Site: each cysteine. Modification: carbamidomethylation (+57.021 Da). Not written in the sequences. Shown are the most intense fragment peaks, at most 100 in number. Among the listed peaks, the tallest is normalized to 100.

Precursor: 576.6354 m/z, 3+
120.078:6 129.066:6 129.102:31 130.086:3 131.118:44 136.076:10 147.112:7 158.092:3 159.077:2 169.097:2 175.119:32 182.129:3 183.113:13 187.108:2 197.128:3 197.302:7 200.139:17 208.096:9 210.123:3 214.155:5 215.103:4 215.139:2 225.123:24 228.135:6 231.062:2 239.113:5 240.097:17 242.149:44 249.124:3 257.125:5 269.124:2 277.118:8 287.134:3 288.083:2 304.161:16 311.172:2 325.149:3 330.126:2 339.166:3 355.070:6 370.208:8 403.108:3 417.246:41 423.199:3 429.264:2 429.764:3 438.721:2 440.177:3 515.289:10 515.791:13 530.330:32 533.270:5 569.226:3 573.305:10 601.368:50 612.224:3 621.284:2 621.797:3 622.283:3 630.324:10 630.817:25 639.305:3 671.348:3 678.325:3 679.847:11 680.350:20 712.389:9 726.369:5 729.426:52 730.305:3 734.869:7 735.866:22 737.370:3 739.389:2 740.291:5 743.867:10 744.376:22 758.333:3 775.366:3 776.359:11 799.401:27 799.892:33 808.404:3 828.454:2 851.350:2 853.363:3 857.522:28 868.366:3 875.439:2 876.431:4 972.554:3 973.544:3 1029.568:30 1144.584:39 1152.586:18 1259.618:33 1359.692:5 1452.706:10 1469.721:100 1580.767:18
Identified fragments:
| m/z | ion |
|---|---|
| 158.092 | y1-NH3 |
| 175.119 | y1 |
| 187.108 | VD-CO internal |
| 200.139 | QV-CO internal |
| 214.155 | a2 |
| 215.103 | VD internal |
| 225.123 | b2-NH3 |
| 228.135 | QV internal |
| 231.062 | DD internal |
| 242.149 | b2 |
| 257.125 | QQ internal |
| 287.134 | y2-NH3 |
| 288.083 | DDG internal |
| 304.161 | y2 |
| 370.208 | b3 |
| 403.108 | DDGD internal |
| 417.246 | y3 |
| 429.264 | y7++ |
| 515.289 | y9++ |
| 530.330 | y4 |
| 601.368 | y5 |
| 621.797 | y11-NH3++ |
| 630.324 | y11++ |
| 679.847 | y12++ |
| 712.389 | y6-NH3 |
| 729.426 | y6 |
| 734.869 | y13-H2O++ |
| 799.401 | y14-NH3++ |
| 853.363 | b8-H2O |
| 857.522 | y7 |
| 972.554 | y8 |
| 1029.568 | y9 |
| 1144.584 | y10 |
| 1259.618 | y11 |
| 1469.721 | y13-NH3 |
Proposed sequence: IQQVDDGDKQAIIER
Est. probability: 99%
PTMs: none | Formula: C72H122N22O27 | Intensity explained: 57% | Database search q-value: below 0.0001 | Species: Sordaria macrospora | Measured neutral mass: 1726.884 Da | Stretches of unproven order: I1-Q2

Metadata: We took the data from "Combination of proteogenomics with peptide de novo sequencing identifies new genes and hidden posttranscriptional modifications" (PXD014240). The analysed material came from Sordaria macrospora. Recorded for this sample: strain: R19027 (wild type); genotype: wild type; genome: PRJNA391581; material: mycelium; time: 7 days; medium: BMM liquid medium; method: trypsin digestion, pH 8. The protein sample was treated with trypsin for digestion.